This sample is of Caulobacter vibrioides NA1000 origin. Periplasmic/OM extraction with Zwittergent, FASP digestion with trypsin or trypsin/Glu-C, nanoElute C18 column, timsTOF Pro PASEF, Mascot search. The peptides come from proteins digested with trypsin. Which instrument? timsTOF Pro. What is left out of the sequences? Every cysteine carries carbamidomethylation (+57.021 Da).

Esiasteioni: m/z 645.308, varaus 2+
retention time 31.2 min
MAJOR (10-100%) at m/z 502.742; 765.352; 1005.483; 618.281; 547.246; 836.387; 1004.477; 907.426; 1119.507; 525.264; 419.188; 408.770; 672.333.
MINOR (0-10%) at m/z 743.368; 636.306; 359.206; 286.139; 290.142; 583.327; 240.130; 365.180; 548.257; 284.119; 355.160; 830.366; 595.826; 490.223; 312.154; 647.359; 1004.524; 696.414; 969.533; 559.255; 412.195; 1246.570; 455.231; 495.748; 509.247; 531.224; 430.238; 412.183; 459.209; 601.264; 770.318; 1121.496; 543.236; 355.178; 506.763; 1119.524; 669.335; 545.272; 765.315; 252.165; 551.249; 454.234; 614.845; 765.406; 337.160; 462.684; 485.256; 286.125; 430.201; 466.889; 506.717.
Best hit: GLDPAAFAGAEDR (prob. 99%)
Theoretical neutral mass: 1288.6048 Da; Matched intensity: 71%; Cleavages seen: 10 of 12; Source protein: DUF1993 domain-containing protein (CCNA_03769, A0A0H3CD32); Location: 102-114; Stretches of unproven order: G1-L2, D12-R13
Peak annotations: 286.139 b(3), 290.142 y(2), 355.160 int(DPAA), 365.180 b(4)-H2O, 419.188 y(3), 454.234 b(5), 490.223 y(4), 502.742 y(10)^2, 525.264 b(6), 547.246 y(5), 551.249 y(11)-H2O^2, 618.281 y(6), 636.306 parent-H2O^2, 672.333 b(7), 743.368 b(8), 765.352 y(7), 836.387 y(8), 907.426 y(9), 1004.477 y(10), 1119.507 y(11)